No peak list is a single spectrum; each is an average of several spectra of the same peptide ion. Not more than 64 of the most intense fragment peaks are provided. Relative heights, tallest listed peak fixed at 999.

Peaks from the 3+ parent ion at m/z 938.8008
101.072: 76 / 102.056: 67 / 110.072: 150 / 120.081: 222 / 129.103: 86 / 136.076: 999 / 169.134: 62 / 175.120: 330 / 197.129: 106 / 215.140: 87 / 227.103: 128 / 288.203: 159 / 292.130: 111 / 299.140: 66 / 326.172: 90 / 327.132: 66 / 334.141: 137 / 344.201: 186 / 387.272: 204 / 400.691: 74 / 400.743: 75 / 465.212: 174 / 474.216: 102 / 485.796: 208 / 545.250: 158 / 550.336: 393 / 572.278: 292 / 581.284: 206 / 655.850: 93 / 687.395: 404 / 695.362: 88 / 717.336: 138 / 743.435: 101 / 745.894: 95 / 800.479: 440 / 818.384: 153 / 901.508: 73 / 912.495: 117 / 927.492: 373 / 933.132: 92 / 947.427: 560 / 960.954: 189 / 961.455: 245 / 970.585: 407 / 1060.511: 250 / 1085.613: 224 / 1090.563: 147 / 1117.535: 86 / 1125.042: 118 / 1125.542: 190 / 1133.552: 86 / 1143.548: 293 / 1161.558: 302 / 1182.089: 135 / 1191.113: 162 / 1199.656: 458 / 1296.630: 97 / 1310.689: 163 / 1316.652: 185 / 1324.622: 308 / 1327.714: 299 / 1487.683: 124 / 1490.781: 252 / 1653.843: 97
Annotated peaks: 175.120 is y1, 288.203 is y2, 387.272 is y3, 550.336 is y4, 687.395 is y5, 344.201 is y5++, 800.479 is y6, 400.743 is y6++, 970.585 is y8, 485.796 is y8++, 1085.613 is y9, 1199.656 is y10, 1327.714 is y11, 1490.781 is y12, 745.894 is y12++, 1653.843 is y13, 545.250 is b4, 717.336 is b6, 818.384 is b7, 947.427 is b8, 474.216 is b8++, 1060.511 is b9, 1161.558 is b10, 581.284 is b10++, 1324.622 is b11, 1487.683 is b12, 1310.689 is y11-NH3, 655.850 is y11-NH3++, 400.691 is b7-H2O++, 465.212 is b8-H2O++, 1143.548 is b10-H2O, 572.278 is b10-H2O++, 1133.552 is a10, 1296.630 is a11, 933.132 is p-NH3+++, 197.129 is internal LT-H2O, 215.140 is internal LT, 292.130 is internal YQ, 299.140 is internal YY-CO, 327.132 is internal YY, 101.072 is Q immonium, 102.056 is E immonium, 110.072 is H immonium, 136.076 is Y immonium
Match: C(+57.02)RIDTATELTYYQNDGILHYVIR (secure)
Formula: C124H192N34O39S | Theoretical neutral mass: 2813.3807 Da | Organism: Escherichia coli

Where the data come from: Sample source (organism): Escherichia coli. Tandem mass spectra were obtained by HCD.